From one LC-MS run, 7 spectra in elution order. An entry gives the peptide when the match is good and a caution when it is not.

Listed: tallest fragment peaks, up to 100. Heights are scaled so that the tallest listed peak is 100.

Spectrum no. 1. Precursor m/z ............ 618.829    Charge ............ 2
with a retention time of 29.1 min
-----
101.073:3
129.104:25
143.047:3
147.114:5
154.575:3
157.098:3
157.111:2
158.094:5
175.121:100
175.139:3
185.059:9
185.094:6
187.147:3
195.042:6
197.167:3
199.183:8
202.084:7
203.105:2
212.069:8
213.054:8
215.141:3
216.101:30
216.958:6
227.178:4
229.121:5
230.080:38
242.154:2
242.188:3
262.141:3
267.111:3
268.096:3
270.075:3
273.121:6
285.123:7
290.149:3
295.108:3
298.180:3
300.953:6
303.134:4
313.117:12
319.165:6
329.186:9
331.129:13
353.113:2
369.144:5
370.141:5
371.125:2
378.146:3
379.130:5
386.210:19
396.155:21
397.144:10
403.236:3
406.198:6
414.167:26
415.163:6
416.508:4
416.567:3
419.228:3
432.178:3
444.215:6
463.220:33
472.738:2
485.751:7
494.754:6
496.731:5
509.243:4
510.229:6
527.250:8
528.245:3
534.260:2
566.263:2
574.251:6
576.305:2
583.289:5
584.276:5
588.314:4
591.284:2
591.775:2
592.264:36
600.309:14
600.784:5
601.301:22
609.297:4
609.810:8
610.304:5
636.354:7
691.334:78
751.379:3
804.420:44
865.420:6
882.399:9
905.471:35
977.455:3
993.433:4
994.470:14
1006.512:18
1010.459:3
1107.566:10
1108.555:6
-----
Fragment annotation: 175.12 [y1 +R], 636.35 [y5], 751.38 [y6 +D], 865.42 [y7 +N], 994.47 [y8 +E], 1107.57 [y9 +L], 242.19 [b2 +KL], 600.31 [b5 +END], 157.11 [y1-H2O], 158.09 [y1-NH3], 977.46 [y8-NH3], 583.29 [b5-NH3], 609.81 [parent-NH3²⁺], 101.07 [Q immonium]
Proposed peptide: KLENDGYIQR as its M+1 isotope
Est. probability: 99%
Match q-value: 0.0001

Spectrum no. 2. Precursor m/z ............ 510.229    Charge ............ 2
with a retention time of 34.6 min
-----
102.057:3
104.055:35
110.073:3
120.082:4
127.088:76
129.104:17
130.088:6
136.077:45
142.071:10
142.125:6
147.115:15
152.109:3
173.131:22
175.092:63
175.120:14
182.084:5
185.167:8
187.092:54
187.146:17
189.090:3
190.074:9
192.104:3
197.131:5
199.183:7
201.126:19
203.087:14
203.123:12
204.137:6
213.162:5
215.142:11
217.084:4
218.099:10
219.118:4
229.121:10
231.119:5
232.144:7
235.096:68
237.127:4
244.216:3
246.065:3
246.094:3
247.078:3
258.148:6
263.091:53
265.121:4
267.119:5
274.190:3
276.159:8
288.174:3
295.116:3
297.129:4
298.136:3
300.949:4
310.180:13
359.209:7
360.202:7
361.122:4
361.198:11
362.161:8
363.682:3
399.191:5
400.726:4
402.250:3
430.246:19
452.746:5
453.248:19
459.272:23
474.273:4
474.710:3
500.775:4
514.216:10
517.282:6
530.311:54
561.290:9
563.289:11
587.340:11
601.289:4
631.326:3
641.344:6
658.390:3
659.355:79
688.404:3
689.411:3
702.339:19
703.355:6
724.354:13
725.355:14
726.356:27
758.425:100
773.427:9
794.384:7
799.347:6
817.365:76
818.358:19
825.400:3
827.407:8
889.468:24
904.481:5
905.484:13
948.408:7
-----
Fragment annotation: 147.12 [y1 +K], 276.16 [y2 +E], 601.29 [y5 +N[Ammonia-loss]DI], 702.34 [y6 +T], 817.37 [y7 +D], 948.41 [y8 +M], 474.71 [y8²⁺], 203.09 [b2 +AM], 129.10 [y1-H2O], 130.09 [y1-NH3], 258.15 [y2-H2O], 175.09 [a2], 102.06 [E immonium], 104.06 [M immonium]
Proposed peptide: AMDTN[Ammonia-loss]DIEK
Est. probability: 70%

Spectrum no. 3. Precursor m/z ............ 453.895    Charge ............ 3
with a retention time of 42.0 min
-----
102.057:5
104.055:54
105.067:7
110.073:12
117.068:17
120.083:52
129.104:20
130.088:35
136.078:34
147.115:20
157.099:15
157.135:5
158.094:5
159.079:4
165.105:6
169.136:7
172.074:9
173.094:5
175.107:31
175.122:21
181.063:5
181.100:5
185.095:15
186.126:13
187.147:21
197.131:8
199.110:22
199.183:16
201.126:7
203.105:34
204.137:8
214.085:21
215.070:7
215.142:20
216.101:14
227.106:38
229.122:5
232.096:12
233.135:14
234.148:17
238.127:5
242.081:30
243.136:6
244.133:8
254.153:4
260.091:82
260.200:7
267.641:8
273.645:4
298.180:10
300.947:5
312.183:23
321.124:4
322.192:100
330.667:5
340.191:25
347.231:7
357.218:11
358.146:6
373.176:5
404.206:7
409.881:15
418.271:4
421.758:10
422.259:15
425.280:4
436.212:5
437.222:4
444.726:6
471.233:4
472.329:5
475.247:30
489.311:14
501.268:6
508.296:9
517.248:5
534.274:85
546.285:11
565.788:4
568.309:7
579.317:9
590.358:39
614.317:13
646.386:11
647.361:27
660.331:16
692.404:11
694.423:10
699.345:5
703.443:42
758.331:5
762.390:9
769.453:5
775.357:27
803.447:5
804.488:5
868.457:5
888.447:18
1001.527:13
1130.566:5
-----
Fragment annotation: 175.12 [y1 +R], 312.18 [y2 +H], 475.25 [y3 +Y], 238.13 [y3²⁺], 546.29 [y4 +A], 273.65 [y4²⁺], 660.33 [y5 +N], 330.67 [y5²⁺], 775.36 [y6 +D], 888.45 [y7 +I], 444.73 [y7²⁺], 1001.53 [y8 +L], 501.27 [y8²⁺], 1130.57 [y9 +E], 565.79 [y9²⁺], 614.32 [y10²⁺ +P], 409.88 [y10³⁺], 358.15 [b3 +MPE], 471.23 [b4 +L], 699.35 [b6 +ID], 158.09 [y1-NH3], 758.33 [y6-NH3], 436.21 [y7-NH3²⁺], 340.19 [internal PEL], 102.06 [E immonium], 104.06 [M immonium], 110.07 [H immonium], 136.08 [Y immonium]
Proposed peptide: MPELIDNAYHR as its M+1 isotope
Est. probability: 99%
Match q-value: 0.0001

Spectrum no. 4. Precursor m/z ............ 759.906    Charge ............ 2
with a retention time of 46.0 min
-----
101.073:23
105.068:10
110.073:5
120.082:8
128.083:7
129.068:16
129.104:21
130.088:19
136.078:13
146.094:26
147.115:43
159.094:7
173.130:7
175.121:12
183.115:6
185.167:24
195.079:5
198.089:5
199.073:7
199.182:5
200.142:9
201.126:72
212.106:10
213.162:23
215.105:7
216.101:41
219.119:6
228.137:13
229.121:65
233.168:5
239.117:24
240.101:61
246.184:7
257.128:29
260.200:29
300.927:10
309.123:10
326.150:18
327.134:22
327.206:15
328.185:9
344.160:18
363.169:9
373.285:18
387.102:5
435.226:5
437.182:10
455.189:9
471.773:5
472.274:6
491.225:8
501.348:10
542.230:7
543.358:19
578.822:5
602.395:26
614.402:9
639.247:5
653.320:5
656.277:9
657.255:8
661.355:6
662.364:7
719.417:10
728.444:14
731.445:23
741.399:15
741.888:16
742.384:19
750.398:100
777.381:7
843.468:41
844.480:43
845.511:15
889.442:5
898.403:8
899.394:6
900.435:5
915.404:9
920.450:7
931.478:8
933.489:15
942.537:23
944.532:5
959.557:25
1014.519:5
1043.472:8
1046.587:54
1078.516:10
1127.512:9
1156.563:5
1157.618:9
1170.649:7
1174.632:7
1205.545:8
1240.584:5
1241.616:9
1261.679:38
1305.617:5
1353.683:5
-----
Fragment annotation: 147.12 [y1 +K], 260.20 [y2 +L], 373.29 [y3 +L], 501.35 [y4 +Q], 602.40 [y5 +T], 731.45 [y6 +E], 959.56 [y8 +DL], 1046.59 [y9 +S], 1261.68 [y11 +SQ], 257.13 [b2 +QQ], 344.16 [b3 +S], 129.10 [y1-H2O], 130.09 [y1-NH3], 1157.62 [y10-NH3], 578.82 [y10-H2O²⁺], 239.12 [b2-H2O], 240.10 [b2-NH3], 326.15 [b3-H2O], 327.13 [b3-NH3], 455.19 [b4-NH3], 542.23 [b5-NH3], 656.28 [b6-H2O], 657.26 [b6-NH3], 898.40 [b8-H2O], 899.39 [b8-NH3], 1127.51 [b10-H2O], 1353.68 [b12-H2O], 101.07 [a1], 750.40 [parent-H2O²⁺], 198.09 [internal QS-H2O], 201.13 [internal DL-CO], 216.10 [internal QS], 229.12 [internal DL]
Proposed peptide: QQSQSDLETQLLK as its M+1 isotope
Est. probability: 99%
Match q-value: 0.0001

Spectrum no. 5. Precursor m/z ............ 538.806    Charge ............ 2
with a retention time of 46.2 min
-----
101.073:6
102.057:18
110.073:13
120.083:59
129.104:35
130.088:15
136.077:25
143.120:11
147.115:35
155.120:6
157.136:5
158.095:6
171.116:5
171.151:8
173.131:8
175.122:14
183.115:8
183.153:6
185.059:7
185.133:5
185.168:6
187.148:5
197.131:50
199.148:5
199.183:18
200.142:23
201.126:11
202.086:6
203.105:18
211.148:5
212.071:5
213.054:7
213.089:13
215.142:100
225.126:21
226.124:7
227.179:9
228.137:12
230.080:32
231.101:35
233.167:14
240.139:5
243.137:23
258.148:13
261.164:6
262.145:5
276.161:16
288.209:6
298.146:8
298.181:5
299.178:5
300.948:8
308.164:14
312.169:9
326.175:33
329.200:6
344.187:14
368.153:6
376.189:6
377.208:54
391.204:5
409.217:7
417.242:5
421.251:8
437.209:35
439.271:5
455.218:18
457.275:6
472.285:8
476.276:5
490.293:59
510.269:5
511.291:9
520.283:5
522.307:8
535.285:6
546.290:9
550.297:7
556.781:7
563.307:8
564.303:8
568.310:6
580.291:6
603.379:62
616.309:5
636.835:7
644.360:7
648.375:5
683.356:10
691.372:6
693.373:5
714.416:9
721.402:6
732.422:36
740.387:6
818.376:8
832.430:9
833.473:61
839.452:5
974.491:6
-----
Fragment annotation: 147.12 [y1 +K], 276.16 [y2 +E], 377.21 [y3 +T], 490.29 [y4 +L], 603.38 [y5 +I], 732.42 [y6 +E], 833.47 [y7 +T], 417.24 [y7²⁺], 243.14 [b2 +EL], 344.19 [b3 +T], 129.10 [y1-H2O], 130.09 [y1-NH3], 258.15 [y2-H2O], 472.29 [y4-H2O], 714.42 [y6-H2O], 225.13 [b2-H2O], 326.18 [b3-H2O], 455.22 [b4-H2O], 568.31 [b5-H2O], 102.06 [a1], 215.14 [a2], 199.18 [internal IL-CO], 203.11 [internal TE-CO], 213.09 [internal TE-H2O], 227.18 [internal IL], 231.10 [internal TE], 457.28 [internal LTEI]
Proposed peptide: ELTEILTEK as its M+1 isotope
Est. probability: 99%
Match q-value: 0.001

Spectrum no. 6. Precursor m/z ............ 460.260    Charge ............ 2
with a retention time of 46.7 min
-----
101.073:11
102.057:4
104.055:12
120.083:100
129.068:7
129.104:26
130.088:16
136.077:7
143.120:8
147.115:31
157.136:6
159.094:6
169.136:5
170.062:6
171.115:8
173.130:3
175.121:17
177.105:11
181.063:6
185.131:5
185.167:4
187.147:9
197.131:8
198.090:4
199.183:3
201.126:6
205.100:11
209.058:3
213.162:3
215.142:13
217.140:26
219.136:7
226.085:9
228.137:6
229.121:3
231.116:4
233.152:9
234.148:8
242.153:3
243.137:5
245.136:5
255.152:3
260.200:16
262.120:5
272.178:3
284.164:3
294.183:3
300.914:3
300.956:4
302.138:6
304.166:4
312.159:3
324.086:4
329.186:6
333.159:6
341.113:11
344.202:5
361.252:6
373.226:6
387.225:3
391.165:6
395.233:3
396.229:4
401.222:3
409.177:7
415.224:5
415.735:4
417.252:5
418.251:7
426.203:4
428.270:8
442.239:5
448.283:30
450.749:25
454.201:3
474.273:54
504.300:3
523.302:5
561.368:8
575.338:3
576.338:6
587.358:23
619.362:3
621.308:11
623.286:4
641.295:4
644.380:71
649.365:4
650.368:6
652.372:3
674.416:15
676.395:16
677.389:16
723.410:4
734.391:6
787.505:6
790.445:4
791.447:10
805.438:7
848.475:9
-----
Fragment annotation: 175.12 [y1 +R], 304.17 [y2 +E], 417.25 [y3 +L], 474.27 [y4 +G], 587.36 [y5 +L], 294.18 [y5²⁺], 644.38 [y6 +G], 791.45 [y7 +F], 396.23 [y7²⁺], 848.48 [y8 +G], 129.07 [b2 +AG], 333.16 [b4 +FG], 387.23 [y7-H2O²⁺], 415.74 [y8-H2O²⁺], 101.07 [a2], 228.14 [internal GLG], 262.12 [internal GFG], 102.06 [E immonium], 120.08 [F immonium]
Proposed peptide: AGFGLGLER
Est. probability: 99%
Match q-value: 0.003; Peptide ends: one end was not made by the enzyme

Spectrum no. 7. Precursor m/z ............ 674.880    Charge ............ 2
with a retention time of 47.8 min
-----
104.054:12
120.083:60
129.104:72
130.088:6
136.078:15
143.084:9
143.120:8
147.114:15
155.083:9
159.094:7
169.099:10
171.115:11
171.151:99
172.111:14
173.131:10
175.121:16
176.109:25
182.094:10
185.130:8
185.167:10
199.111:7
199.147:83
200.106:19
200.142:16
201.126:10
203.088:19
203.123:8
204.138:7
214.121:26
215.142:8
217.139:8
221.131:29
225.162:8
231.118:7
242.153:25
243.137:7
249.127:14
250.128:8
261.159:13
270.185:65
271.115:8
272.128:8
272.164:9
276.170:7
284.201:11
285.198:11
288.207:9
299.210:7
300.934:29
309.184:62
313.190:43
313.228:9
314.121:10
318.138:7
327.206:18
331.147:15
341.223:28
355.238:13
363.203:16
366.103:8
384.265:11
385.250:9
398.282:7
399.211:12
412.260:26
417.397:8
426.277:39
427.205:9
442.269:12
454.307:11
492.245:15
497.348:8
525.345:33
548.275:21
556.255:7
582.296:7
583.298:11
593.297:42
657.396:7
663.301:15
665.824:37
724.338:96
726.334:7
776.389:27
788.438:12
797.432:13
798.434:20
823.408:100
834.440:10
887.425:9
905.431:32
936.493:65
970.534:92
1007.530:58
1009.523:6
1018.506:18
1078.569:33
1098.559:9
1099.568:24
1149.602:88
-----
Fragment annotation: 175.12 [y1 +R], 276.17 [y2 +T], 363.20 [y3 +S], 492.25 [y4 +E], 593.30 [y5 +T], 724.34 [y6 +M], 823.41 [y7 +V], 936.49 [y8 +L], 1007.53 [y9 +A], 1078.57 [y10 +A], 1149.60 [y11 +A], 199.15 [b2 +VV], 270.19 [b3 +A], 341.22 [b4 +A], 412.26 [b5 +A], 525.35 [b6 +L], 171.15 [a2], 313.23 [a4], 384.27 [a5], 497.35 [a6], 143.08 [internal AA], 143.12 [internal VA-CO], 171.12 [internal VA], 185.13 [internal AL], 203.12 [internal VM-CO], 214.12 [internal AAA], 231.12 [internal VM], 242.15 [internal VAA], 284.20 [internal ALV], 313.19 [internal VAAA], 327.21 [internal AAAL], 355.24 [internal AALV], 104.05 [M immonium]
Proposed peptide: VVAAALVMTESTR as its M+1 isotope
Est. probability: 99%
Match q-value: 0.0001

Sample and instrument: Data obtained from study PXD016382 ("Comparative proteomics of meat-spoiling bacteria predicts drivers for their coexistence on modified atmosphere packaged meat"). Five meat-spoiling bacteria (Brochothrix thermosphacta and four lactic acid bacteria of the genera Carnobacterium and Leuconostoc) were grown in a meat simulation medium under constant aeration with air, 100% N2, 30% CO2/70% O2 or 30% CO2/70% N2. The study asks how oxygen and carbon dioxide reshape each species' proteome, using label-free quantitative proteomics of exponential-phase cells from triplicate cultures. Recorded for this sample: material: bacterial cells; medium: meat simulation medium; time: exponential growth phase. Proteins were proteolysed with trypsin. For these measurements the instrument was Q Exactive HF-X and fragmentation was done by HCD.